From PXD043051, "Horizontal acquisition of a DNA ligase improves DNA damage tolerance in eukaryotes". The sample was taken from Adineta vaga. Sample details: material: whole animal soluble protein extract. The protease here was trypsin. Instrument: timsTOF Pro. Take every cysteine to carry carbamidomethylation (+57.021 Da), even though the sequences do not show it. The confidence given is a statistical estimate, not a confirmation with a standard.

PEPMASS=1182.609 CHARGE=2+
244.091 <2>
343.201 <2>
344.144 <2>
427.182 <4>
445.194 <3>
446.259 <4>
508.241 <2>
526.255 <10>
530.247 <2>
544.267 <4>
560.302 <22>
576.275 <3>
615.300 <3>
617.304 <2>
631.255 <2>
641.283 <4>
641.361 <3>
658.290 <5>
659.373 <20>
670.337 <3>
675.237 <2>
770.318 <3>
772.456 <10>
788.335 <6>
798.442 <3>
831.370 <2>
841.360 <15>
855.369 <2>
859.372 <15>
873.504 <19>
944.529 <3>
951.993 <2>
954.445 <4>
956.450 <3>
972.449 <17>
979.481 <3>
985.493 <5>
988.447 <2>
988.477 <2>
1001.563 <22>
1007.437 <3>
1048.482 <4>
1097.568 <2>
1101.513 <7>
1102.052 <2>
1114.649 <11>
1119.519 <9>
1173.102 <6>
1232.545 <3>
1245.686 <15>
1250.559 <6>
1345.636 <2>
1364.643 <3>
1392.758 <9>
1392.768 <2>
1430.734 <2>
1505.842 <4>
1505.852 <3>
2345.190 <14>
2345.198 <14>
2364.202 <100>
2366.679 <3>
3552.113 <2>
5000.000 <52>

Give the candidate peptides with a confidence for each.
EDLSVDEALFMLQTIVNELGK
Estimated confidence: 99%

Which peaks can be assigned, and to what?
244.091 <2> [NE internal]
343.201 <2> [LQT internal]
344.144 <2> [VDE internal]
427.182 <4> [b4-18]
445.194 <3> [b4]
446.259 <4> [y4]
508.241 <2> [?]
526.255 <10> [b5-18]
530.247 <2> [?]
544.267 <4> [b5]
560.302 <22> [y5]
576.275 <3> [?]
615.300 <3> [?]
617.304 <2> [?]
631.255 <2> [?]
641.283 <4> [b6-18]
641.361 <3> [y6-18]
658.290 <5> [?]
659.373 <20> [y6]
670.337 <3> [?]
675.237 <2> [?]
770.318 <3> [b7-18]
772.456 <10> [y7]
788.335 <6> [b7]
798.442 <3> [?]
831.370 <2> [a8]
841.360 <15> [b8-18]
855.369 <2> [?]
859.372 <15> [b8]
873.504 <19> [y8]
944.529 <3> [?]
951.993 <2> [y17-17^2+]
954.445 <4> [b9-18]
956.450 <3> [?]
972.449 <17> [b9]
979.481 <3> [?]
985.493 <5> [?]
988.447 <2> [?]
988.477 <2> [?]
1001.563 <22> [y9]
1007.437 <3> [?]
1048.482 <4> [?]
1097.568 <2> [?]
1101.513 <7> [b10-18]
1102.052 <2> [?]
1114.649 <11> [y10]
1119.519 <9> [b10]
1173.102 <6> [?]
1232.545 <3> [b11-18]
1245.686 <15> [y11]
1250.559 <6> [b11]
1345.636 <2> [b12-18]
1364.643 <3> [?]
1392.758 <9> [y12]
1392.768 <2> [?]
1430.734 <2> [?]
1505.842 <4> [y13]
1505.852 <3> [?]
2345.190 <14> [?]
2345.198 <14> [?]
2364.202 <100> [p]
2366.679 <3> [?]
3552.113 <2> [?]
5000.000 <52> [?]